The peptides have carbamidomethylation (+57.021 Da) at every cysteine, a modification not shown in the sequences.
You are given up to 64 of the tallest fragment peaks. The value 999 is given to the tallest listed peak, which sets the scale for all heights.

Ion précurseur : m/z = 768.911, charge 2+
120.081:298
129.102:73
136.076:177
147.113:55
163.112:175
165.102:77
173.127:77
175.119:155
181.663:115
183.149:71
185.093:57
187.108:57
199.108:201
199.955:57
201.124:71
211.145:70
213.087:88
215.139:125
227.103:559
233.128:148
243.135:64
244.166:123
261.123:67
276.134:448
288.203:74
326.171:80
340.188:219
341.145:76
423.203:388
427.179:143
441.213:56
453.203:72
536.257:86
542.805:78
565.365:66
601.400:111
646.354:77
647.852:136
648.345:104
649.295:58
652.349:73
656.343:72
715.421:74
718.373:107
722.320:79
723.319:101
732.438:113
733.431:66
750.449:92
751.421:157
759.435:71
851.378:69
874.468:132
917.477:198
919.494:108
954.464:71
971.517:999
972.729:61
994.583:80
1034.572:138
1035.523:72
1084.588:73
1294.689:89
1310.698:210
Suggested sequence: LEPYFQISAMLPK [99%]
Modifications: none
Molecular formula: C73H113N15O19S
Monoisotopic mass: 1535.8058 Da
Backbone bonds with an ion: 7 of 12
Protein match: Protein Rv0740 (Rv0740, O53803)
Species: Mycobacterium tuberculosis
Measured neutral mass: 1535.807 Da
Order not shown by the fragments: L1-E2, F5-Q6, S8-L11
Fragment assignments: 120.08 imm(F), 340.19 b3, 136.08 imm(Y), 1034.57 y9, 647.85 y11++, 215.14 a2, 244.17 y2, 1294.69 y11, 646.35 y6, 129.10 y1-H2O, 759.44 y7, 243.14 b2, 147.11 y1

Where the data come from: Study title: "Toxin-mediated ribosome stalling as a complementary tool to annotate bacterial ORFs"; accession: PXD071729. The sample originates from Mycobacterium tuberculosis H37Rv. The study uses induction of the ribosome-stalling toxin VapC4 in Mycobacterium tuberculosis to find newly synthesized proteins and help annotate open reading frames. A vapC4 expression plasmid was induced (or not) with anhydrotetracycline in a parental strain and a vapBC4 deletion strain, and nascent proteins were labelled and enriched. Digest: trypsin. MS instrument: Orbitrap Eclipse.